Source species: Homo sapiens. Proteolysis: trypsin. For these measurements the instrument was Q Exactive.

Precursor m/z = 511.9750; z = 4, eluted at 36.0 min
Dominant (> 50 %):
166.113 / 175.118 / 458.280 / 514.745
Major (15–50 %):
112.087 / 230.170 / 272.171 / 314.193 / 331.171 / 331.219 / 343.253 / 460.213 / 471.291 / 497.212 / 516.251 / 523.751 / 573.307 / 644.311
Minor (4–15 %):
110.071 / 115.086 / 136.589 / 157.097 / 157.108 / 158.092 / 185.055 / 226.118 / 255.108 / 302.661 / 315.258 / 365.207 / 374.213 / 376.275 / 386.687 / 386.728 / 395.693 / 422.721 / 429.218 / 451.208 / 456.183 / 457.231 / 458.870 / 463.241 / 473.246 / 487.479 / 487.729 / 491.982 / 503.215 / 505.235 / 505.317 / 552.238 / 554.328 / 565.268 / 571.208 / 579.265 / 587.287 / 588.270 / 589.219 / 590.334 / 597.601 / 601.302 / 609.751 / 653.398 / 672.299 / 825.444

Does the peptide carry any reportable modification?
Yes. Reportable: a TMT 6/10/11-plex tag on the N-terminus and phosphorylation on S6.

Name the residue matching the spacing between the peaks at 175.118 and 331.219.
With a residue mass of 156.101, arginine (R) matches the gap of 156.101.

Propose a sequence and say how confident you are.
  [TMT6plex]-IDDRDS[Phospho]DEEGASDRR, probability 99%

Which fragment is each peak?
175.118 → y(1)
331.219 → y(2)
166.113 → y(2)++
302.661 → y(5)++
331.171 → y(6)++
395.693 → y(7)++
460.213 → y(8)++
343.253 → b(1)
458.280 → b(2)
573.307 → b(3)
365.207 → b(4)++
422.721 → b(5)++
157.108 → y(1)-H2O
158.092 → y(1)-NH3
314.193 → y(2)-NH3
429.218 → y(3)-NH3
516.251 → y(4)-NH3
587.287 → y(5)-NH3
644.311 → y(6)-NH3
386.687 → y(7)-H2O++
451.208 → y(8)-H2O++
552.238 → y(10)-H3PO4++
609.751 → y(11)-H3PO4++
457.231 → b(6)-H3PO4++
497.212 → b(6)-H2O++
514.745 → b(7)-H3PO4++
579.265 → b(8)-H3PO4++
672.299 → b(10)-H3PO4++
315.258 → a(1)
487.479 → precursor-H3PO4++++
112.087 → immonium R-NH3
230.170 → cleaved tag
487.729 → precursor-H3PO4++++ iso1

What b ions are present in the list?
b1, b2, b3, b4 and b5.

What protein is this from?
ATP-dependent RNA helicase DDX54 (DDX54, Q8TDD1), residues 777 to 791.

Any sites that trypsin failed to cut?
2; cleavage was missed after R4 and R14.